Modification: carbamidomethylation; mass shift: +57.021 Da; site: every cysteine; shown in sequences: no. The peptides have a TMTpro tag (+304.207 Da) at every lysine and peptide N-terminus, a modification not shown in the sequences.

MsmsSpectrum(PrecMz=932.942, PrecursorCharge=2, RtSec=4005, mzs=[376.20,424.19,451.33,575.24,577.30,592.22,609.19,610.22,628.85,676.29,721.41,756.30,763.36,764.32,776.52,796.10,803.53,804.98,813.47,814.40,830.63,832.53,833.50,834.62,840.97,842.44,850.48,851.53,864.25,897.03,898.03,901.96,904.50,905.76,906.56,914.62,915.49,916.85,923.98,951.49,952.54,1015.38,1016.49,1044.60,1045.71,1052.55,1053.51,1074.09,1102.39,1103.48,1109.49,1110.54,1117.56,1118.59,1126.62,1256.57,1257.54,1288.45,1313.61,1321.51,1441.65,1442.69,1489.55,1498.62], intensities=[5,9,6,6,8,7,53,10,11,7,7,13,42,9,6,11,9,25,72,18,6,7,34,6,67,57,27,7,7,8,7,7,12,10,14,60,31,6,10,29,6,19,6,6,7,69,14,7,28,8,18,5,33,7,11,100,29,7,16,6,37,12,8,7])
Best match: ASNWSTTGFGQGQGY (prob. 99%)
PTMs: only the fixed ones
Molecular formula: C76[13C]7H118N20[15N]2O27
Theoretical neutral mass: 1863.8712 Da
Explained intensity: 59%
Measured neutral mass: 1863.869 Da
Peptide ends: one end was not made by the enzyme
Stretches of unproven order: S2-N3, Q13-Y15
Peaks accounted for: y4 at 424.19, y6 at 609.19, y7 at 756.30, y8 at 813.47, y10 at 1015.38, y11 at 1102.39, y12 at 1288.45, y14 at 1489.55, b1 at 376.20, b3 at 577.30, b4 at 763.36, b5 at 850.48, b6 at 951.49, b7 at 1052.55, b8 at 1109.49, b9 at 1256.57, b10 at 1313.61, b11 at 1441.65, b12 at 1498.62, y6-17 at 592.22, b5-18 at 832.53, p-18^2 at 923.98, y6 iso1 at 610.22, b4 iso1 at 764.32, y8 iso1 at 814.40, b5 iso1 at 851.53, b6 iso1 at 952.54, y10 iso1 at 1016.49, b7 iso1 at 1053.51, y11 iso1 at 1103.48, b8 iso1 at 1110.54, b9 iso1 at 1257.54, b11 iso1 at 1442.69

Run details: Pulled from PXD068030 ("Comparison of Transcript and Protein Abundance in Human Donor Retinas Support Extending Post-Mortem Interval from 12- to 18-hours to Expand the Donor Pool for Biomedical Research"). Organism of origin: Homo sapiens. Sample conditions: material: retina (macular punch inferior to fovea); mixed in multiplex: post-mortem interval 12 h and 18 h, 7 donors; fraction: high pH fraction 26% acetonitrile. Digestion enzyme: trypsin. MS/MS on Orbitrap Eclipse, fragmentation by CID. MS2 resolution: low (0.5 m/z tolerance).